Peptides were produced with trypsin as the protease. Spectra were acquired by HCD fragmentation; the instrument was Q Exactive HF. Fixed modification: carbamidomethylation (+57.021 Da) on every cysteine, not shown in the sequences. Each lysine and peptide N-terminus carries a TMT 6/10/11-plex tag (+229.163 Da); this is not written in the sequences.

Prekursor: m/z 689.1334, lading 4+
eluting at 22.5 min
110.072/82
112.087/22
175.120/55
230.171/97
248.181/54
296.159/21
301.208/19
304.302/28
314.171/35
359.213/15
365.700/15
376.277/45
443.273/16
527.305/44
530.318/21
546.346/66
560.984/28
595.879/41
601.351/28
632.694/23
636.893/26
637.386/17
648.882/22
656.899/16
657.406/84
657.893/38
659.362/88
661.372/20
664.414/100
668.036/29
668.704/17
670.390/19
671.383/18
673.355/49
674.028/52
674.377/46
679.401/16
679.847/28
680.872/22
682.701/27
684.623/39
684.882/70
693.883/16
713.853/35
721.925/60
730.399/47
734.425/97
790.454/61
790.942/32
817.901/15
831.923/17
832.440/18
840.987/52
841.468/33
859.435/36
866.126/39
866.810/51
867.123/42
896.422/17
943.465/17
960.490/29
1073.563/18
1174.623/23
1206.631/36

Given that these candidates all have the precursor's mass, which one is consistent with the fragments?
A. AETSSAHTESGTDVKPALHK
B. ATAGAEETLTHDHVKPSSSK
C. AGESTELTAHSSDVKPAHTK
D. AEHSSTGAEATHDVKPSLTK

Select B (ATAGAEETLTHDHVKPSSSK). The counts of b and y ions that match are 2 for A, 22 for B, 2 for C and 2 for D.

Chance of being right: 0.99
Interpreted peaks: 110.072: imm. H, 230.171: intact tag, 301.208: b1, 376.277: y1, 443.273: y8(3+), 527.305: y10(3+), 530.318: b4, 546.346: y6(2+), 560.984: y11(3+), 595.879: y7(2+), 601.351: b5, 664.414: y8(2+), 674.028: b15(3+), 684.623: parent-H2O(4+), 684.882: parent-NH3(4+), 713.853: b12(2+), 721.925: y9(2+), 730.399: b6, 734.425: y5, 790.454: y10(2+), 831.923: b14(2+), 840.987: y11(2+), 859.435: b7, 960.490: b8, 1073.563: b9, 1174.623: b10